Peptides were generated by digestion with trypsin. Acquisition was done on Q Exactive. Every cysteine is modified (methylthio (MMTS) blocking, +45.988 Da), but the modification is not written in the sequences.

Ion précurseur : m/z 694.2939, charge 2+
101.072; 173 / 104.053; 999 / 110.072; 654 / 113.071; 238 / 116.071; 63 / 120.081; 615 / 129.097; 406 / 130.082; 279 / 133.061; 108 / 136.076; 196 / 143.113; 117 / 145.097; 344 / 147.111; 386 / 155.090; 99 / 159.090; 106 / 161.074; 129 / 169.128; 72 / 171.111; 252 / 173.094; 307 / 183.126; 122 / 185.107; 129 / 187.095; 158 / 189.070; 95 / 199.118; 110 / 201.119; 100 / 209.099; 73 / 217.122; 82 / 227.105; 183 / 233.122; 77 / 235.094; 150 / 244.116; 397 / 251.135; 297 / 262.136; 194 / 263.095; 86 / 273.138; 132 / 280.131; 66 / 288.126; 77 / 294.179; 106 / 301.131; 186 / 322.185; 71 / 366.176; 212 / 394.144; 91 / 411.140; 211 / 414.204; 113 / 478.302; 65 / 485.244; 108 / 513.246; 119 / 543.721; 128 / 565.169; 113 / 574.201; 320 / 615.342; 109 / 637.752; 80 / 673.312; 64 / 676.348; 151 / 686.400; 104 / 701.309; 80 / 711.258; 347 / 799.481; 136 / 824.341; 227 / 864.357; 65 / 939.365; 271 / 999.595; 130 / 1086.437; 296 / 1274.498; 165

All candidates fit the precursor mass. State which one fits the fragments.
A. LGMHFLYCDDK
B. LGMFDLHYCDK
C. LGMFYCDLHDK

B, sequence LGMFDLHYCDK.

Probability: 99%
Assigned peaks:
y1+ +K	147.11
y2+ +D	262.14
y3+ +C	411.14
y4+ +Y	574.20
y5+ +H	711.26
y6+ +L	824.34
y7+ +D	939.37
y8+ +F	1086.44
y8++	543.72
y10+ +GM	1274.50
y10++	637.75
b2+ +LG	171.11
int(GM-CO)	161.07
int(GM)	189.07
int(HY)	301.13
int(DLH)	366.18
int(MFD)	394.14
int(FDLH)	513.25
Imm-M	104.05
Imm-H	110.07
Imm-F	120.08
Imm-Y	136.08